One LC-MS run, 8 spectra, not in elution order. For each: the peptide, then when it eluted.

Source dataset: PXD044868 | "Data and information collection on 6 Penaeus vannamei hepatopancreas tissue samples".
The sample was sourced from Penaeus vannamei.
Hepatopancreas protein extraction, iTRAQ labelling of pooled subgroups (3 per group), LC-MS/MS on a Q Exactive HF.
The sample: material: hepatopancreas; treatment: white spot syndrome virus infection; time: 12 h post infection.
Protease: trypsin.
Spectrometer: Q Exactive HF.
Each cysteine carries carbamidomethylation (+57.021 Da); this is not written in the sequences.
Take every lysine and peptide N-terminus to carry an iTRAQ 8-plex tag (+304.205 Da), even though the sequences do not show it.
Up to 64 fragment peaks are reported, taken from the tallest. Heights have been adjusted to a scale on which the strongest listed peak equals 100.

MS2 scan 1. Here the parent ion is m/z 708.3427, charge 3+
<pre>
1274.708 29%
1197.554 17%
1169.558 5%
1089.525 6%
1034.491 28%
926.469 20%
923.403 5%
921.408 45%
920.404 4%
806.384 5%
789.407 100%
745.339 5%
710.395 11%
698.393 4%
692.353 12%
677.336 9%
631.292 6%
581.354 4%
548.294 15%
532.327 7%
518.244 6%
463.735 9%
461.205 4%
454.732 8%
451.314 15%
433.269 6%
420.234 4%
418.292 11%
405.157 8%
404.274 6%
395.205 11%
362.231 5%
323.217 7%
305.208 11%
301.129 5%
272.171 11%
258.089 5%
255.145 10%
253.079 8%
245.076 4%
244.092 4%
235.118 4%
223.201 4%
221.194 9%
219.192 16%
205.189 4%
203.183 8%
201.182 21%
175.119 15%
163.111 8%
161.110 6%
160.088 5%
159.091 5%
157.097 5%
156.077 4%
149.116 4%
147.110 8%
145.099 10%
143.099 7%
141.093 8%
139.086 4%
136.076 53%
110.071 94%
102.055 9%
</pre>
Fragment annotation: 175.119 -> y1, 272.171 -> y2, 532.327 -> y4, 692.353 -> y5, 789.407 -> y6, 395.205 -> y6^2, 926.469 -> y7, 463.735 -> y7^2, 1089.525 -> y8, 362.231 -> b1, 433.269 -> b2, 548.294 -> b3, 677.336 -> b4, 806.384 -> b5, 921.408 -> b6, 1034.491 -> b7, 1197.554 -> b8, 255.145 -> y2-NH3, 1169.558 -> a8, 235.118 -> int. HP, 245.076 -> int. DE, 258.089 -> int. PC, 301.129 -> int. YH, 405.157 -> int. PCF, 518.244 -> int. PCFL, 102.055 -> immonium E, 110.071 -> immonium H, 136.076 -> immonium Y
Peptide matches:
- GADEEDLYHPCFLPR, high, 99%
Elution time: 41.8 minutes

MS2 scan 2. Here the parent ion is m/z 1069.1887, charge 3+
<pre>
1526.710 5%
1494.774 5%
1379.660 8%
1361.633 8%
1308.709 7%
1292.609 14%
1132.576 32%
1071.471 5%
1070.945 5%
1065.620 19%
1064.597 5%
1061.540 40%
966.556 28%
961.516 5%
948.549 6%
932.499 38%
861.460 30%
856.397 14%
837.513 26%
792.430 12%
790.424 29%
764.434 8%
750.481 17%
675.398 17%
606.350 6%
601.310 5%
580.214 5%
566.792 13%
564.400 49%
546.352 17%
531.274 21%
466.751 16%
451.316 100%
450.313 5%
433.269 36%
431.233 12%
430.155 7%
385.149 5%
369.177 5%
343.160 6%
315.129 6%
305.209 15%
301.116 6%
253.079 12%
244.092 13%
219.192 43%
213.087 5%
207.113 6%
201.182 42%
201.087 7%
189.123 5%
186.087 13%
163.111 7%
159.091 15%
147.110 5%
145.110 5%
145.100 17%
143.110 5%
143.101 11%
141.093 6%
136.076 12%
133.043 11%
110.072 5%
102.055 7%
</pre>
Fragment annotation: 451.316 -> y1, 564.400 -> y2, 750.481 -> y3, 837.513 -> y4, 966.556 -> y5, 1065.620 -> y6, 1308.709 -> y8, 1494.774 -> y10, 433.269 -> b1, 546.352 -> b2, 675.398 -> b3, 790.424 -> b4, 861.460 -> b5, 932.499 -> b6, 1061.540 -> b7, 1132.576 -> b8, 1292.609 -> b9, 1526.710 -> b11, 948.549 -> y5-H2O, 1361.633 -> b10-H2O, 186.087 -> int. NA, 201.087 -> int. AE, 244.092 -> int. NE, 301.116 -> int. NAD, 315.129 -> int. ANE, 343.160 -> int. NEV, 430.155 -> int. DANE, 102.055 -> immonium E, 133.043 -> immonium C(cam), 159.091 -> immonium W
Peptide matches:
- QLEDAAEACSFNADANEVESWIK, high, 99%
Elution time: 53.8 minutes

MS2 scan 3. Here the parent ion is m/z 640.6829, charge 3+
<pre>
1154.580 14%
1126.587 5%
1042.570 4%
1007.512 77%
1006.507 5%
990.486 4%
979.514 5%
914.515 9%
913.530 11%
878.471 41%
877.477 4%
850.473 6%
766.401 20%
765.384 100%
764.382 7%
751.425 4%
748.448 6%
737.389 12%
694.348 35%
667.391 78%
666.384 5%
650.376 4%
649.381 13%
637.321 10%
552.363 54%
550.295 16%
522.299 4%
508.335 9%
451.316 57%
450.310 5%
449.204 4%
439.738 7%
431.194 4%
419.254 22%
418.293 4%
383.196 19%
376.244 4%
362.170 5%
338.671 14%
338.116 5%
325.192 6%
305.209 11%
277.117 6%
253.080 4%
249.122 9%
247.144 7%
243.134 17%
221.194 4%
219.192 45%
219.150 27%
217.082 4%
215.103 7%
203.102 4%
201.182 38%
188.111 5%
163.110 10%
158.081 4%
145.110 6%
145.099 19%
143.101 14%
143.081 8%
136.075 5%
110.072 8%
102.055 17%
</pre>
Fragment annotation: 451.316 -> y1, 552.363 -> y2, 667.391 -> y3, 913.530 -> y5, 1042.570 -> y6, 419.254 -> b1, 550.295 -> b2, 637.321 -> b3, 694.348 -> b4, 765.384 -> b5, 878.471 -> b6, 1007.512 -> b7, 1154.580 -> b8, 649.381 -> y3-H2O, 325.192 -> y3-H2O^2, 748.448 -> y4-H2O, 990.486 -> b7-NH3, 522.299 -> a2, 737.389 -> a5, 850.473 -> a6, 979.514 -> a7, 1126.587 -> a8, 215.103 -> int. VD, 217.082 -> int. DT, 219.150 -> int. FV-CO, 243.134 -> int. LE, 247.144 -> int. FV, 249.122 -> int. EF-CO, 277.117 -> int. EF, 362.170 -> int. FVD, 102.055 -> immonium E, 305.209 -> intact tag
Peptide matches:
- NMSGALEFVDTK, high, 99%
Elution time: 44.3 minutes

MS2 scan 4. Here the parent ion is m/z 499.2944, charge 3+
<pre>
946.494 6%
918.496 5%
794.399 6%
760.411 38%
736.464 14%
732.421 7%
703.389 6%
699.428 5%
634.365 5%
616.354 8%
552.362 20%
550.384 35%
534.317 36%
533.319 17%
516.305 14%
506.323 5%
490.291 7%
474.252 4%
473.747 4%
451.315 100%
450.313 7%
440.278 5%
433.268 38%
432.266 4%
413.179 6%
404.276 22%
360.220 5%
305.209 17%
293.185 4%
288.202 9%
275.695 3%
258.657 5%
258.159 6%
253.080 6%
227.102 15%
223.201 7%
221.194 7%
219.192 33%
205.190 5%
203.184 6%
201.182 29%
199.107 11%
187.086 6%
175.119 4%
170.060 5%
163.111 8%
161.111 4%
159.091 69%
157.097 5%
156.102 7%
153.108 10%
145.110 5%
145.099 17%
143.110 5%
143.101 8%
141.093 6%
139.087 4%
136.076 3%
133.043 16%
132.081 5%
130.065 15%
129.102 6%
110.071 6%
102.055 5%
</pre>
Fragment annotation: 451.315 -> y1, 550.384 -> y2, 275.695 -> y2^2, 736.464 -> y3, 433.268 -> b1, 534.317 -> b2, 760.411 -> b4, 946.494 -> b5, 360.220 -> y3-NH3^2, 516.305 -> b2-H2O, 506.323 -> a2, 732.421 -> a4, 918.496 -> a5, 199.107 -> int. TP, 227.102 -> int. PE, 413.179 -> int. PEW, 102.055 -> immonium E, 159.091 -> immonium W, 305.209 -> intact tag
Peptide matches:
- QTPEWVK, high, 99%
Elution time: 31.9 minutes

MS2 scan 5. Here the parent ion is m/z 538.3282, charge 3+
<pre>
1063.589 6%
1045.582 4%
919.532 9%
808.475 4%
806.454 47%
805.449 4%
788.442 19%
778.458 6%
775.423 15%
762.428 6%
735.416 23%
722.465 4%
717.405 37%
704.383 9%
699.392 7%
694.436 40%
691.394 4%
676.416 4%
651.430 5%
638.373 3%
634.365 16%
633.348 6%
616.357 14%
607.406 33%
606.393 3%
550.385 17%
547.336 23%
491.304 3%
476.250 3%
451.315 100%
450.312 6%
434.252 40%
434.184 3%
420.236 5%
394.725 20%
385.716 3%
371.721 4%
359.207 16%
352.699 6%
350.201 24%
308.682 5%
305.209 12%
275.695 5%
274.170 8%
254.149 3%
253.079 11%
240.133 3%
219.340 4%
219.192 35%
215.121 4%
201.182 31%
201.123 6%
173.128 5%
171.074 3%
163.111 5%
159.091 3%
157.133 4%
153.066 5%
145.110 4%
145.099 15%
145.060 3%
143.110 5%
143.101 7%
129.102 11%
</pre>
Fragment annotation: 451.315 -> y1, 550.385 -> y2, 275.695 -> y2^2, 607.406 -> y3, 694.436 -> y4, 434.252 -> b1, 547.336 -> b2, 634.365 -> b3, 735.416 -> b4, 806.454 -> b5, 919.532 -> b6, 1063.589 -> b8, 616.357 -> b3-H2O, 717.405 -> b4-H2O, 788.442 -> b5-H2O, 1045.582 -> b8-H2O, 778.458 -> a5, 145.060 -> int. SG, 173.128 -> int. LS-CO, 201.123 -> int. LS, 305.209 -> intact tag
Peptide matches:
- ELSTALSGVK, high, 99%
Probable second peptide in the scan: DVNAAIASIK, charge 3, m/z 537.33; its peaks: 633.348 -> b3, 651.430 -> y3, 704.383 -> b4, 722.465 -> y4, 775.423 -> b5
Elution time: 40.0 minutes

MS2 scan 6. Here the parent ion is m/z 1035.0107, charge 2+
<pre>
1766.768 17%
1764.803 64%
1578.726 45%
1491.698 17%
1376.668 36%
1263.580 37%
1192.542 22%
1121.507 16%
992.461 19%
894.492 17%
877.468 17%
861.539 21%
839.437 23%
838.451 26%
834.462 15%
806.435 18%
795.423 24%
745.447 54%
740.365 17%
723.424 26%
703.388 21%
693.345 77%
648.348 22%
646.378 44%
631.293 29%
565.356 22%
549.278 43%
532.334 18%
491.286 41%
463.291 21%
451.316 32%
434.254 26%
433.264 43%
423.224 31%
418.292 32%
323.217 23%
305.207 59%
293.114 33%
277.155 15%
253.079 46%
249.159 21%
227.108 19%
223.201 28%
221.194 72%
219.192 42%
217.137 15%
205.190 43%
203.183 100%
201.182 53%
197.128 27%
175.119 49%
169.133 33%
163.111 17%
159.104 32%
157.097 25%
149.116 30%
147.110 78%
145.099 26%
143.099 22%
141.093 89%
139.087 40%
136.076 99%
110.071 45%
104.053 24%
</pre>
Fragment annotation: 175.119 -> y1, 703.388 -> y6, 992.461 -> y8, 1121.507 -> y9, 1192.542 -> y10, 1263.580 -> y11, 1376.668 -> y12, 1491.698 -> y13, 1578.726 -> y14, 491.286 -> b1, 693.345 -> b3, 806.435 -> b4, 877.468 -> b5, 463.291 -> a1
Peptide matches:
- WSDIAAECENFLGPR, high, 99%
Elution time: 50.9 minutes

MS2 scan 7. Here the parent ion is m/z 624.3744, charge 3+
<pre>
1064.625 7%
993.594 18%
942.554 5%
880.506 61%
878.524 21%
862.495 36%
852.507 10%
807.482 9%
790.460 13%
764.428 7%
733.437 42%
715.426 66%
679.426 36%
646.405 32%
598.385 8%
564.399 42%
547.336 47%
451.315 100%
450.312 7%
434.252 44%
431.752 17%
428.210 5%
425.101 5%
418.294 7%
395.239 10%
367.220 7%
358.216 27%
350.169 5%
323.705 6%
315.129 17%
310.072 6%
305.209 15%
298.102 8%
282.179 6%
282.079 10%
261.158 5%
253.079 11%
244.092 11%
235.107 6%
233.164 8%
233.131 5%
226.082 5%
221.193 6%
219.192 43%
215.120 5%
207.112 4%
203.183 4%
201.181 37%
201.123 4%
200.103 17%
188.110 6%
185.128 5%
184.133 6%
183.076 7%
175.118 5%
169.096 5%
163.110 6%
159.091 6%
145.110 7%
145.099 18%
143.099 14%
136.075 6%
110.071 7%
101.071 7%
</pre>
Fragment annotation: 451.315 -> y1, 564.399 -> y2, 679.426 -> y3, 807.482 -> y4, 878.524 -> y5, 434.252 -> b1, 547.336 -> b2, 646.405 -> b3, 733.437 -> b4, 880.506 -> b5, 993.594 -> b6, 1064.625 -> b7, 790.460 -> y4-NH3, 395.239 -> y4-H2O^2, 715.426 -> b4-H2O, 862.495 -> b5-H2O, 852.507 -> a5, 185.128 -> int. IA, 200.103 -> int. AQ, 207.112 -> int. SF-CO, 233.164 -> int. FI-CO, 235.107 -> int. SF, 244.092 -> int. QD, 261.158 -> int. FI, 315.129 -> int. AQD, 428.210 -> int. IAQD, 101.071 -> immonium Q, 305.209 -> intact tag
Peptide matches:
- EIVSFIAQDIK, high, 99%
Elution time: 54.1 minutes

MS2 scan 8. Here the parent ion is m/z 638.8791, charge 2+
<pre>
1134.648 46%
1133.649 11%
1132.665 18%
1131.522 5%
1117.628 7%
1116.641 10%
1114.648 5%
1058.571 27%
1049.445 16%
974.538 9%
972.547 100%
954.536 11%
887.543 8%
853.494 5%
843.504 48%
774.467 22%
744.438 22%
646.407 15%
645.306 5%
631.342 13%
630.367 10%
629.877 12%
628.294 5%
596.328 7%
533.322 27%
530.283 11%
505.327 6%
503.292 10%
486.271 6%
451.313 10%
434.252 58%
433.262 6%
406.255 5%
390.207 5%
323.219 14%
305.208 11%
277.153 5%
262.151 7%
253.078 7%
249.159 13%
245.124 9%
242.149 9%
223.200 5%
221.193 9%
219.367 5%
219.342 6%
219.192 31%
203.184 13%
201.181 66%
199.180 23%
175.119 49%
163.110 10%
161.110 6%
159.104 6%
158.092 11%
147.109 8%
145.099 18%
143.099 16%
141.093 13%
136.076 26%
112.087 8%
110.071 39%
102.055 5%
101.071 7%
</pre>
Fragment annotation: 175.119 -> y1, 262.151 -> y2, 390.207 -> y3, 503.292 -> y4, 631.342 -> y5, 744.438 -> y6, 843.504 -> y7, 434.252 -> b1, 533.322 -> b2, 646.407 -> b3, 774.467 -> b4, 887.543 -> b5, 158.092 -> y1-NH3, 245.124 -> y2-NH3, 486.271 -> y4-NH3, 406.255 -> a1, 505.327 -> a2, 629.877 -> precursor-H2O^2, 630.367 -> precursor-NH3^2, 101.071 -> immonium Q, 102.055 -> immonium E, 112.087 -> immonium R-NH3
Peptide matches:
- EVLQLQSR, high, 99%
Elution time: 32.8 minutes